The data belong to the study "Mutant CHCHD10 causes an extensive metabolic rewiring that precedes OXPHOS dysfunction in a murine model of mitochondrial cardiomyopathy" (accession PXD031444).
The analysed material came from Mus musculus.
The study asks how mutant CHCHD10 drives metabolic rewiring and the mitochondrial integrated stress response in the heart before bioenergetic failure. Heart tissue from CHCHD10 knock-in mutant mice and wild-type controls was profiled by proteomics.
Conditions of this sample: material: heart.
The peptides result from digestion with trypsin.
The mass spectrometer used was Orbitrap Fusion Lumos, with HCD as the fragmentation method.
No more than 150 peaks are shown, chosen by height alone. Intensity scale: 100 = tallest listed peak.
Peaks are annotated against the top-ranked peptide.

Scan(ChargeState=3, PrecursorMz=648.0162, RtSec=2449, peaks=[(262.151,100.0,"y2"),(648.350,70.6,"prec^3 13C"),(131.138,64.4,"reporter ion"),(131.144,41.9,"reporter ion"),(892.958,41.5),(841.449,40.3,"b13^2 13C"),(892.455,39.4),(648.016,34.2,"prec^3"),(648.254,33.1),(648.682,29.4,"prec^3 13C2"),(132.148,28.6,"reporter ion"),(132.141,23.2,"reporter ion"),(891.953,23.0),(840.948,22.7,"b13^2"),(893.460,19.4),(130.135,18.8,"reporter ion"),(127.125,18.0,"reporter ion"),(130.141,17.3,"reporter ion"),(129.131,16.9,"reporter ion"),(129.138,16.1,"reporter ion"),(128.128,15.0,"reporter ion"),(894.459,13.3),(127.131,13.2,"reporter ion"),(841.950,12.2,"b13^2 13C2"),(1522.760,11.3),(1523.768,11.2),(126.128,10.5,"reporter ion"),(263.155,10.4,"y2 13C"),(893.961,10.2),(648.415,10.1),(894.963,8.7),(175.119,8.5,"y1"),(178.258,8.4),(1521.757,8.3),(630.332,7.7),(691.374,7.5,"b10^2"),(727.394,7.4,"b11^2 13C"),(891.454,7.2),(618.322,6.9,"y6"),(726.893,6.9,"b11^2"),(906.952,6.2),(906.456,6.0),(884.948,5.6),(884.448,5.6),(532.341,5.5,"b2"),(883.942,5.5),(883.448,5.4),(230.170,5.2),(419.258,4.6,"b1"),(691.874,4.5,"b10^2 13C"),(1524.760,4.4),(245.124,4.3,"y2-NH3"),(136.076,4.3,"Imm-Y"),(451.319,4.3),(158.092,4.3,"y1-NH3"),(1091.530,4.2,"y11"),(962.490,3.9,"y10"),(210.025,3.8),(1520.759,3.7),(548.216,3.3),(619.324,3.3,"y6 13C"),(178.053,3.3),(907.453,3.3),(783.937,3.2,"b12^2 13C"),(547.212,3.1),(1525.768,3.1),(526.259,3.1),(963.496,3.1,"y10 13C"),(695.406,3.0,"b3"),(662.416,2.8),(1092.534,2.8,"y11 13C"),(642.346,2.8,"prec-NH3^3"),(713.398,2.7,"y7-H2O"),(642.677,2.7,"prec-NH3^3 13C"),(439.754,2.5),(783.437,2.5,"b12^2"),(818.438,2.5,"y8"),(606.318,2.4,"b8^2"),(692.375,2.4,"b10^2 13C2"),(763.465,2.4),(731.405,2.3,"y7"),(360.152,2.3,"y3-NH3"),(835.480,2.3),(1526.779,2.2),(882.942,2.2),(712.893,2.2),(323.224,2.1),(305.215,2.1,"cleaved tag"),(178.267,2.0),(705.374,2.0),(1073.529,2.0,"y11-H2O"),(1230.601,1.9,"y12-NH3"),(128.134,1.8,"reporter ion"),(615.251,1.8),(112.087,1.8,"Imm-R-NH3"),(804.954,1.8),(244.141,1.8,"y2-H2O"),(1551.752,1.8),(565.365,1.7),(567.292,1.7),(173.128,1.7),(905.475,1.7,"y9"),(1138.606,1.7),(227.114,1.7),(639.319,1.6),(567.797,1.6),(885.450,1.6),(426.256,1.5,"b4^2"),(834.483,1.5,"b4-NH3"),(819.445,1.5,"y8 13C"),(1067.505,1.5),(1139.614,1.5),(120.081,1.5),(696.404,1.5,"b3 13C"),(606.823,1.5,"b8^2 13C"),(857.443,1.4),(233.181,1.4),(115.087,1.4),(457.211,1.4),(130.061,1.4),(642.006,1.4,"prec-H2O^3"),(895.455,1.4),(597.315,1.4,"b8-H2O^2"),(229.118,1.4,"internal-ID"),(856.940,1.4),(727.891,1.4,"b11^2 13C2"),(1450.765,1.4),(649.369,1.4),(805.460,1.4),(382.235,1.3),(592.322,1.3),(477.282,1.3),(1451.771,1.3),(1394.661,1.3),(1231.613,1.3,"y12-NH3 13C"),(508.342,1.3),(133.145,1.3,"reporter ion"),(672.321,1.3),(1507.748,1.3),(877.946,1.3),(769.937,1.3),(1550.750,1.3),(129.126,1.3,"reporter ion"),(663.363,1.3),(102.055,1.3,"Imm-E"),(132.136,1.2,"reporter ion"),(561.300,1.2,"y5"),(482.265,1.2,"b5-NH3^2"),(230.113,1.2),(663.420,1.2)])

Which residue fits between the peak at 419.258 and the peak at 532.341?
The peaks are 113.083 apart, matching leucine or isoleucine (L/I) with residue mass 113.084.

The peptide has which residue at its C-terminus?
Arginine, R.

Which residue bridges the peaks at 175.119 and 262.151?
That is a gap of 87.032, so it matches serine (S) (residue mass 87.032).

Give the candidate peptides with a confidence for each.
#1 (+304.21)-NLYREGSSIGAIDSR - 99%

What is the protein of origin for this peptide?
Citrate synthase, mitochondrial (Cs, Q9CZU6), residues 219 to 233.